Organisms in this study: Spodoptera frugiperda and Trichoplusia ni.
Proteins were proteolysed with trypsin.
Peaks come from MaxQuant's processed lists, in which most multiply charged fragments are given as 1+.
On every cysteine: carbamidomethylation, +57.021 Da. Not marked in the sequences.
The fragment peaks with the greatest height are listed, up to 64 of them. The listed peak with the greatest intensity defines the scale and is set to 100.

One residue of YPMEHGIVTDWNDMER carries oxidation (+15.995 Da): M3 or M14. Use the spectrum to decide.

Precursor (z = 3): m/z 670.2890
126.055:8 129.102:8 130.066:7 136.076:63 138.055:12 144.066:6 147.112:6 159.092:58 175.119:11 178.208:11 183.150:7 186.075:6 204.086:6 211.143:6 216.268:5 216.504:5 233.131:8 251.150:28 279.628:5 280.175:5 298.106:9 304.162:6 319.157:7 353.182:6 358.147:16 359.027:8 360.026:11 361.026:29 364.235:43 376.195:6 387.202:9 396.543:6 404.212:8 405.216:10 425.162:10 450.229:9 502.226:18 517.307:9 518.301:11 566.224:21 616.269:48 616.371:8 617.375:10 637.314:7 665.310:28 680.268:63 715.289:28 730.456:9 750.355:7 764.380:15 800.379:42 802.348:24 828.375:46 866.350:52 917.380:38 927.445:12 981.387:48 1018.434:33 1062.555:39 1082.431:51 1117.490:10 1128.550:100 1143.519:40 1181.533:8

M14 carries the modification: YPMEHGIVTDWNDM[Oxidation]ER. Checked against y5 at 680.268, y7 at 981.387 and y8 at 1082.431: M14 fits, no fit for M3.

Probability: 0.99
Marked peaks:
175.12	y1 +R
304.16	y2 +E
566.22	y4 +DM[Oxidation]
680.27	y5 +N
866.35	y6 +W
981.39	y7 +D
1082.43	y8 +T
715.29	b6
358.15	b6++
828.38	b7 +I
927.45	b8 +V
1143.52	b10 +TD
665.31	b11++ +W
387.20	y3-CH4SO
502.23	y4-CH4SO
616.27	y5-CH4SO
802.35	y6-CH4SO
425.16	y6-NH3++
917.38	y7-CH4SO
1117.49	y9-CH4SO
233.13	a2
800.38	a7
136.08	imm. Y
159.09	imm. W